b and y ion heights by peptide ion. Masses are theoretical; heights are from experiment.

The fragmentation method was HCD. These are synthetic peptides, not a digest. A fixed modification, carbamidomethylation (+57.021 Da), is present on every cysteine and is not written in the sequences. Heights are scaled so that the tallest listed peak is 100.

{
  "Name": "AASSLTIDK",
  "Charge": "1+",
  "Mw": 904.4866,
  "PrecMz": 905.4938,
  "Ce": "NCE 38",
  "MZ": [143.081,147.113,230.114,262.140,317.146,375.224,430.230,476.271,531.277,589.356,676.388,763.420],
  "i": [50,36,26,100,13,31,9,40,12,7,4,4],
  "assignment": ["b2","y1","b3","y2","b4","y3","b5","y4","b6","y5","y6","y7"]
}

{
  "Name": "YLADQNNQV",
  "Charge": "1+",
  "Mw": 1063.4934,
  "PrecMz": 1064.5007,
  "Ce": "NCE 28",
  "MZ": [246.145,277.155,360.188,463.219,474.231,591.277,602.289,705.320,788.353,819.363,947.422],
  "i": [20,46,27,36,35,62,30,53,27,88,100],
  "assignment": ["y2","b2","y3","b4","y4","b5","y5","b6","y7","b7","b8"]
}

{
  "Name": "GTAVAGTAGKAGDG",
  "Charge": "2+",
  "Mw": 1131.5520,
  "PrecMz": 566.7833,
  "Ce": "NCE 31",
  "MZ": [159.076,191.066,230.114,288.143,319.125,329.182,400.219,447.220,457.241,504.241,558.288,575.278,629.325,676.326,733.348,804.385,903.453,974.490],
  "i": [15,7,27,3,4,36,18,19,8,49,15,45,4,43,100,94,11,7],
  "assignment": ["b2","y2","b3","y7 2+","y4","b4","b5","y5","b6","y6","b7","y7","b8","y8","y9","y10","y11","y12"]
}

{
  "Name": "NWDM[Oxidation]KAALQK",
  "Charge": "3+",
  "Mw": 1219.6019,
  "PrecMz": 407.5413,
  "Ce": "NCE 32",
  "MZ": [147.113,194.631,230.150,265.668,275.171,301.130,329.716,388.255,403.234,416.156,459.293,460.747,530.330,553.787,658.425,805.460,920.487],
  "i": [92,2,2,2,43,12,16,48,69,5,76,100,100,8,46,5,7],
  "assignment": ["y1","y3 2+","y4 2+","y5 2+","y2","b2","y6 2+","y3","y7 2+","b3","y4","y8 2+","y5","y9 2+","y6","y7","y8"]
}

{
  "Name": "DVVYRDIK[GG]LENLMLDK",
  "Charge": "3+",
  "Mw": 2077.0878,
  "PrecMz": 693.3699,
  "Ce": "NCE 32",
  "MZ": [147.113,215.103,262.140,314.171,375.224,506.264,552.296,608.838,609.332,619.348,733.391,748.362,801.438,861.446,862.434,882.969,932.503,975.518,1103.584,1217.656],
  "i": [22,64,34,10,22,22,4,4,6,15,26,20,11,30,38,62,100,35,11,6],
  "assignment": ["y1","b2","y2","b3","y3","y4","b8 2+","b9 2+","y9 2+","y5","y6","b6","y12 2+","b7","y7","y13 2+","y14 2+","y8","b8","y9"]
}

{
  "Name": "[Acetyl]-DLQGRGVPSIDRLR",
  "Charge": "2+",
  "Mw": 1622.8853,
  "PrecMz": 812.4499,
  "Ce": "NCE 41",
  "MZ": [175.119,271.129,288.203,399.187,428.754,444.304,456.209,612.310,668.852,669.331,725.394,733.931,768.400,856.500,1180.596],
  "i": [100,68,83,19,11,61,13,28,27,24,57,22,41,21,60],
  "assignment": ["y1","b2","y2","b3","y7 2+","y3","b4","b5","b12 2+","b6","b13 2+","y13 2+","b7","y7","b11"]
}

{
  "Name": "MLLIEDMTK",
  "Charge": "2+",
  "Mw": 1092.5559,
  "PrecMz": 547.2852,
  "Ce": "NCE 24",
  "MZ": [147.113,245.132,248.160,358.216,379.201,425.223,471.300,481.765,494.228,623.271,736.355,849.439,947.458,962.523],
  "i": [2,54,2,19,2,9,3,4,5,25,46,100,1,19],
  "assignment": ["y1","b2","y2","b3","y3","y7 2+","b4","y8 2+","y4","y5","y6","y7","b8","y8"]
}

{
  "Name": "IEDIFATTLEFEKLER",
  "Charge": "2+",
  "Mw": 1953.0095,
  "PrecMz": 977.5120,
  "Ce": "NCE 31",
  "MZ": [175.119,243.134,304.162,358.161,417.246,471.245,532.293,545.341,618.313,633.340,668.859,674.383,689.350,742.393,798.935,821.452,856.449,890.456,920.970,950.494,1063.578,1164.626,1265.674,1336.711,1483.779,1596.863,1711.890,1779.905],
  "i": [16,21,5,100,5,13,3,11,5,7,6,8,3,15,5,24,11,3,6,33,29,46,78,78,74,6,11,2],
  "assignment": ["y1","b2","y2","b3","y3","b4","y8 2+","y4","b5","y10 2+","y11 2+","y5","b6","y12 2+","y13 2+","y6","y14 2+","b15 2+","y15 2+","y7","y8","y9","y10","y11","y12","y13","y14","b15"]
}

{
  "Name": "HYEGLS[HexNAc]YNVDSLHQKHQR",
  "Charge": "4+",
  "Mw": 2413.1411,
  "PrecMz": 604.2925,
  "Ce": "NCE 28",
  "MZ": [175.119,301.130,303.178,417.228,430.172,440.236,487.194,517.286,568.331,574.800,600.278,624.334,681.355,696.390,762.887,833.449,1033.565,1148.592],
  "i": [14,100,15,21,19,33,12,54,14,40,24,22,37,23,20,26,6,15],
  "assignment": ["y1","b2","y2","y6 2+","b3","y3","b4","y8 2+","y4","y9 2+","b5","y10 2+","y11 2+","y5","y12 2+","y6","y8","y9"]
}

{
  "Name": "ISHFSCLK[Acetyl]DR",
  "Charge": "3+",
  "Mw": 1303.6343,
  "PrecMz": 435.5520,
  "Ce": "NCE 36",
  "MZ": [175.119,201.123,230.629,286.645,287.171,290.146,338.182,460.251,485.251,552.766,572.283,573.336,732.313,733.366,820.398,845.397,967.467],
  "i": [61,8,3,2,1,41,24,100,8,4,8,35,5,9,21,1,28],
  "assignment": ["y1","b2","y3 2+","b5 2+","y4 2+","y2","b3","y3","b4","y8 2+","b5","y4","b6","y5","y6","b7","y7"]
}

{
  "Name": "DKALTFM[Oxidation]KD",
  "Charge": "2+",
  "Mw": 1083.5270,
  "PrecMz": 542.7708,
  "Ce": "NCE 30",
  "MZ": [134.045,244.129,262.140,315.166,409.175,428.250,485.257,556.244,657.291,676.366,770.375,823.402,841.412],
  "i": [47,54,38,46,30,28,56,23,48,18,48,21,100],
  "assignment": ["y1","b2","y2","b3","y3","b4","y8 2+","y4","y5","b6","y6","b7","y7"]
}

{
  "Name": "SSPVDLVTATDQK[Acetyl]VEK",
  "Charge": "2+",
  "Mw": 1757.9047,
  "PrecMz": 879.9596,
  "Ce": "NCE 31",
  "MZ": [147.113,272.124,276.155,371.193,375.224,486.219,545.329,599.304,673.388,698.372,788.415,792.928,889.463,960.500,1061.547,1160.616,1273.700,1388.727,1487.795],
  "i": [4,4,4,5,4,7,7,10,12,5,10,6,30,33,100,40,14,24,1],
  "assignment": ["y1","b3","y2","b4","y3","b5","y4","b6","y5","b7","y6","y14 2+","y7","y8","y9","y10","y11","y12","y13"]
}

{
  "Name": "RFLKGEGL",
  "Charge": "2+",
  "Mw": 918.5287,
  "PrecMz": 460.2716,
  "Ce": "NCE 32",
  "MZ": [132.102,189.123,301.692,304.177,366.214,375.187,394.724,417.261,503.282,545.356,602.377,616.366,731.420,763.435,788.441],
  "i": [58,77,15,19,62,4,42,92,23,100,46,8,50,4,23],
  "assignment": ["y1","y2","b5 2+","b2","b6 2+","y4","b7 2+","b3","y5","b4","b5","y6","b6","y7","b7"]
}